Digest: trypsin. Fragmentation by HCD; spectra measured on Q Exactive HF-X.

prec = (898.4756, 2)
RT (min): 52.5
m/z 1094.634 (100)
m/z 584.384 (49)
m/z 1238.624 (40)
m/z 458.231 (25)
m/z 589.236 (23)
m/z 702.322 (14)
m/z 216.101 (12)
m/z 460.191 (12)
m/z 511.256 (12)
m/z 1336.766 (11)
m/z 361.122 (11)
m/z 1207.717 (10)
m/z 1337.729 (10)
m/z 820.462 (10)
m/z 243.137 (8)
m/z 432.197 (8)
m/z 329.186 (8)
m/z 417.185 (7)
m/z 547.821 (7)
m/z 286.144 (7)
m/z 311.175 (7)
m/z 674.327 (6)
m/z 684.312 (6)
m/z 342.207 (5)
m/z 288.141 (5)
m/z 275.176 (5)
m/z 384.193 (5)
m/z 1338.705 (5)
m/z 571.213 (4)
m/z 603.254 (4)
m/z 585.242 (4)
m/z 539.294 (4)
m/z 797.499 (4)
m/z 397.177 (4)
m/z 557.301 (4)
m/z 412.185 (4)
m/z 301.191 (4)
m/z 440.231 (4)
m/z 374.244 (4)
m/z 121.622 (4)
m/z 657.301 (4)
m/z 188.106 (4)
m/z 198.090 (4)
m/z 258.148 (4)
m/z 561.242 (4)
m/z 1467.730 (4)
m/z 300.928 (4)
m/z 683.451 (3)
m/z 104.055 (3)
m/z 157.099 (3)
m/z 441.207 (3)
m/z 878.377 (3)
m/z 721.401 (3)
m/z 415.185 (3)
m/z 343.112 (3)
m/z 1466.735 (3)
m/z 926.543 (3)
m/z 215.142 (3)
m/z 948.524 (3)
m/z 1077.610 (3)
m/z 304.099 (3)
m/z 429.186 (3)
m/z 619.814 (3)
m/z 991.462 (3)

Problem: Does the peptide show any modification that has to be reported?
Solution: No, none to report.

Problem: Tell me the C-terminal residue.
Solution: Lysine, written K.

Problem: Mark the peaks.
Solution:
275.176: y2 +QK
374.244: y3 +V
584.384: y5 +PL
683.451: y6 +V
797.499: y7 +N
926.543: y8 +E
1094.634: y10 +PA
547.821: y10++
1207.717: y11 +I
1336.766: y12 +E
304.099: b3 +GDM
361.122: b4 +G
460.191: b5 +V
589.236: b6 +E
702.322: b7 +I
258.148: y2-NH3
1077.610: y10-NH3
343.112: b4-H2O
684.312: b7-H2O
432.197: a5
561.242: a6
674.327: a7
157.099: int GV
215.142: int EI-CO
243.137: int EI
286.144: int GVE
288.141: int MGV
311.175: int NVP
342.207: int VEI
412.185: int PAEN
417.185: int MGVE
511.256: int PAENV
104.055: imm. M

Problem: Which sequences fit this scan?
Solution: GDMGVEIPAENVPLVQK, high, 99%
Likely also present: NTLEVPSYAMAEQITK/2 at m/z 897.96, with b2 216.101, b3 329.186, b4 458.231, b5 557.301, y11 1238.624, y13 1466.735